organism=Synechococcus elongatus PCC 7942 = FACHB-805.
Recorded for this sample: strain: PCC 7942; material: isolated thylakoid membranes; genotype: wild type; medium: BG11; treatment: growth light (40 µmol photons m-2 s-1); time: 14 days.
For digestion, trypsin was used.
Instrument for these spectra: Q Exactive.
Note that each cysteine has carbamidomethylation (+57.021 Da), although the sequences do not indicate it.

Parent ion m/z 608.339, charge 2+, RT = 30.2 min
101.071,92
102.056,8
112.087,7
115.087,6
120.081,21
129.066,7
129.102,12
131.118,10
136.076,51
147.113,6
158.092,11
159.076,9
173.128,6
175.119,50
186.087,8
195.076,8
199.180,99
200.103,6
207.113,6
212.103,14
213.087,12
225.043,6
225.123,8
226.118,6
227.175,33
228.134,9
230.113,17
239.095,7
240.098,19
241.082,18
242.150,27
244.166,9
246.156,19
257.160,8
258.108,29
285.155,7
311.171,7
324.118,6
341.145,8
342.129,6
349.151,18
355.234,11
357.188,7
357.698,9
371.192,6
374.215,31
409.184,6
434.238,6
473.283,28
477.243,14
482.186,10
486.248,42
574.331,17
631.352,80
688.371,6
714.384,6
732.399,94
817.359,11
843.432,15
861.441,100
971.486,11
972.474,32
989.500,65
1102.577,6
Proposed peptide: LLQETGTVQAR
How sure: confident
Calculated mass: 1214.6619 Da
Intensity explained: 75%
Residues whose order the peaks leave open: none
Assigned peaks:
101.071  Q immonium
102.056  E immonium
112.087  R-NH3 immonium
158.092  y1-NH3+
159.076  int(TG)
175.119  y1+
199.180  a2+
200.103  int(QA)
227.175  b2+
228.134  int(VQ)
230.113  int(QE-CO)
240.098  int(QE-H2O)
242.150  int(LQ)
246.156  y2+
258.108  int(QE)
355.234  b3+
357.188  y3-NH3+
357.698  y7-H2O++
371.192  int(LQE)
374.215  y3+
473.283  y4+
486.248  y9-H2O++
574.331  y5+
631.352  y6+
714.384  y7-H2O+
732.399  y7+
843.432  y8-H2O+
861.441  y8+
971.486  y9-H2O+
972.474  y9-NH3+
989.500  y9+
1102.577  y10+